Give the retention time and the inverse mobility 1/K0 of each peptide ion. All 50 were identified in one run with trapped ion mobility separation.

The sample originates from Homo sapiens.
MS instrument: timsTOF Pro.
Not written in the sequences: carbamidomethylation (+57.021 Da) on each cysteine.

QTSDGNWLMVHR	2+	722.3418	43.1	1.007
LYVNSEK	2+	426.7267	17.6	0.786
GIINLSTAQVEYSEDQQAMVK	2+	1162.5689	70.1	1.267
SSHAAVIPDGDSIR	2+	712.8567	34.7	0.971
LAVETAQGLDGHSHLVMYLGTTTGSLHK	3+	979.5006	61.6	1.228
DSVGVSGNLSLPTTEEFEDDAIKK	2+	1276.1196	71.9	1.324
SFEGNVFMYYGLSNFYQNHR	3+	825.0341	85.9	1.020
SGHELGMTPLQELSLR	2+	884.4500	65.8	1.107
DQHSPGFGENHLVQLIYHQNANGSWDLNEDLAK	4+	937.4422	77.6	1.051
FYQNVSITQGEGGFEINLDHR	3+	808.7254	69.0	1.057
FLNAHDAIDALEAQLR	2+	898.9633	86.3	1.135
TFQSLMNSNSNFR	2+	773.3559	53.3	1.026
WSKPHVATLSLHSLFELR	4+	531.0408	68.6	0.903
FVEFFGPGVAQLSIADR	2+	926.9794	89.3	1.172
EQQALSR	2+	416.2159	2.6	0.775
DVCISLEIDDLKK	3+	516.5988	64.6	0.832
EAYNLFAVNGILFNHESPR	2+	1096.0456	83.8	1.248
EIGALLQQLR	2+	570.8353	67.2	0.915
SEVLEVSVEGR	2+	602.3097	45.2	0.907
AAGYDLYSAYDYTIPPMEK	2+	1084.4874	78.6	1.210
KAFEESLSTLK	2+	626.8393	39.0	0.959
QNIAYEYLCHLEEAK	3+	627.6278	69.7	0.937
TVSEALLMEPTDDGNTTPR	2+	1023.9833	58.5	1.168
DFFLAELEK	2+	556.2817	80.2	0.895
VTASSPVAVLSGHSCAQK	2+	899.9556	40.0	1.250
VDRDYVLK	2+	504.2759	25.0	0.889
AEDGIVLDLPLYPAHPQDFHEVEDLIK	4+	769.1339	96.1	0.995
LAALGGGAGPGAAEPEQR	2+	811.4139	39.4	1.036
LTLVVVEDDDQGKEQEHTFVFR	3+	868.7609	66.6	1.059
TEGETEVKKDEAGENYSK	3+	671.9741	19.4	0.896
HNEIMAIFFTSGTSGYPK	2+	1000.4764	77.1	1.166
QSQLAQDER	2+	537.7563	12.5	0.846
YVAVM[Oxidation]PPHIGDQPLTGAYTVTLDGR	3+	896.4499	74.1	0.974
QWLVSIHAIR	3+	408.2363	57.6	0.786
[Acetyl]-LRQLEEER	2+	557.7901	29.3	0.902
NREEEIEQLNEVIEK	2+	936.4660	53.1	1.108
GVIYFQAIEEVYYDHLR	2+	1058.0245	91.7	1.284
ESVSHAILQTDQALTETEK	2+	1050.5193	57.1	1.214
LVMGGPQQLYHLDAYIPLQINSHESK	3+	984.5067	83.1	1.212
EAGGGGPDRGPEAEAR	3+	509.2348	16.1	0.781
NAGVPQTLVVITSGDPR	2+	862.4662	64.8	1.083
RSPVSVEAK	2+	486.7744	13.8	0.853
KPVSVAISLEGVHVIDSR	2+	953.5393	60.0	1.162
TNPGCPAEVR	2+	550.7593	20.8	0.872
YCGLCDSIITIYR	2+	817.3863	72.8	1.053
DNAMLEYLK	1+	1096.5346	61.9	1.251
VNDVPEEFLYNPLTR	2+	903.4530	81.4	1.104
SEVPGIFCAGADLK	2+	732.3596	65.3	1.015
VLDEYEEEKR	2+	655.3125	24.9	0.969
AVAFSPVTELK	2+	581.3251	56.7	0.924